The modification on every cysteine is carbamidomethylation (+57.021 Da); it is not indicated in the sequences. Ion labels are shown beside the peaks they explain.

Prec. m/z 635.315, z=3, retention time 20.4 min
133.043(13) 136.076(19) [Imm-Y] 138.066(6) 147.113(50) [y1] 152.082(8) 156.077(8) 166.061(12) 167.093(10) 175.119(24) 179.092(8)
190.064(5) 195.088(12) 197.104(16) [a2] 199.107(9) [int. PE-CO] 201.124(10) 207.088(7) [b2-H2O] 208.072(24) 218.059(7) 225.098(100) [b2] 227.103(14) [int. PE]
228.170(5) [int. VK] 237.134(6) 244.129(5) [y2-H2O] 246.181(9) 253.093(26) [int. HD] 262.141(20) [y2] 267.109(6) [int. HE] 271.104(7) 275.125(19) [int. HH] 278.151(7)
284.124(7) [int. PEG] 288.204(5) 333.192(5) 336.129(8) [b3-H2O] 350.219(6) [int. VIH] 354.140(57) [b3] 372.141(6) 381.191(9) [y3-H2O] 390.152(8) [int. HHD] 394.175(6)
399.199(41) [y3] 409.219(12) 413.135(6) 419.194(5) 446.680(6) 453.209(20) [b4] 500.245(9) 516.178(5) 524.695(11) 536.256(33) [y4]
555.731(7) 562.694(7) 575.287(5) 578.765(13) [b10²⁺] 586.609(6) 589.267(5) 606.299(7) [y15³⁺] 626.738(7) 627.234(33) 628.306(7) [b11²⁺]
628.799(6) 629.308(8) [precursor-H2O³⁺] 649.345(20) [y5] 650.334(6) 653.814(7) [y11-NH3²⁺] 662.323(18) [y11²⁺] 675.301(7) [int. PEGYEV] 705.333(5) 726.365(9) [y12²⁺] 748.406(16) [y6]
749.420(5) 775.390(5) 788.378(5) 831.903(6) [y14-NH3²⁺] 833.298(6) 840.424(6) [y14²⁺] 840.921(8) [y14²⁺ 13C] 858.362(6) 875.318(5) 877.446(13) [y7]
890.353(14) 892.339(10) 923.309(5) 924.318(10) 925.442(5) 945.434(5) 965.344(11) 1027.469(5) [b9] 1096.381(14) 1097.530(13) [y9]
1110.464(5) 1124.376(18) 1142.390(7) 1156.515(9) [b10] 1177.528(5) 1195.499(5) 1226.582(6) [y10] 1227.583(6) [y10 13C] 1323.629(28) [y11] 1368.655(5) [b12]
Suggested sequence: SHEVKPEGYEVIHHDK
Estimated confidence: very high
Next best: none
Modifications: none
Molecular formula: C84H126N24O27
Explained intensity: 59%
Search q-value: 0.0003
Precursor neutral mass: 1902.923 Da

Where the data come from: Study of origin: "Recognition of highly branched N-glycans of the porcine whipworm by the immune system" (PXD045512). This one is from Trichuris suis. Digestion of the proteins employed trypsin. Data were collected on Q Exactive.